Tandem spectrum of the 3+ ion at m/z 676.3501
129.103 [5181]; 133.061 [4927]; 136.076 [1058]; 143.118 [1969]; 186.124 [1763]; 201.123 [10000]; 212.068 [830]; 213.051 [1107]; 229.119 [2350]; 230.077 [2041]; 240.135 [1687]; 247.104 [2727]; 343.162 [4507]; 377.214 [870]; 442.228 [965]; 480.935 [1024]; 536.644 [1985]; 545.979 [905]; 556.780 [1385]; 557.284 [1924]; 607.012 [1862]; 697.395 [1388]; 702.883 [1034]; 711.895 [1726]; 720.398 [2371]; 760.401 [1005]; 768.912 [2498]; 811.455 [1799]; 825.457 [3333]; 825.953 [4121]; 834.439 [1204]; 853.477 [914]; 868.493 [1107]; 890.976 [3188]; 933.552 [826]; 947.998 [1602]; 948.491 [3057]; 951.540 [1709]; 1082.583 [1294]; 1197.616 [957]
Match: DLNVEKPNKRVNELMNN
Confidence: highly likely, 90%
Calculated mass: 2026.0266 Da; Share of listed intensity explained: 55%; Bonds covered: 7 of 16; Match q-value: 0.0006; Organism: Trichoplusia ni
Fragment assignments:
129.103 [5181] n/a; 133.061 [4927] y1; 136.076 [1058] n/a; 143.118 [1969] n/a; 186.124 [1763] n/a; 201.123 [10000] a2; 212.068 [830] n/a; 213.051 [1107] n/a; 229.119 [2350] b2; 230.077 [2041] y2-17; 240.135 [1687] n/a; 247.104 [2727] y2; 343.162 [4507] b3; 377.214 [870] n/a; 442.228 [965] b4; 480.935 [1024] n/a; 536.644 [1985] n/a; 545.979 [905] n/a; 556.780 [1385] n/a; 557.284 [1924] n/a; 607.012 [1862] n/a; 697.395 [1388] n/a; 702.883 [1034] n/a; 711.895 [1726] n/a; 720.398 [2371] n/a; 760.401 [1005] b13-17^2; 768.912 [2498] b13^2; 811.455 [1799] n/a; 825.457 [3333] b14^2; 825.953 [4121] b14^2 isotope; 834.439 [1204] y14-17^2; 853.477 [914] n/a; 868.493 [1107] n/a; 890.976 [3188] b15^2; 933.552 [826] n/a; 947.998 [1602] b16^2; 948.491 [3057] b16^2 isotope; 951.540 [1709] n/a; 1082.583 [1294] n/a; 1197.616 [957] n/a

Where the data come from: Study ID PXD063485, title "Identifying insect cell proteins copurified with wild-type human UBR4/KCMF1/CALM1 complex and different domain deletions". organism=Trichoplusia ni. Protein cleavage by Asp-N. MS instrument: Orbitrap Exploris 480 | fragmentation: HCD.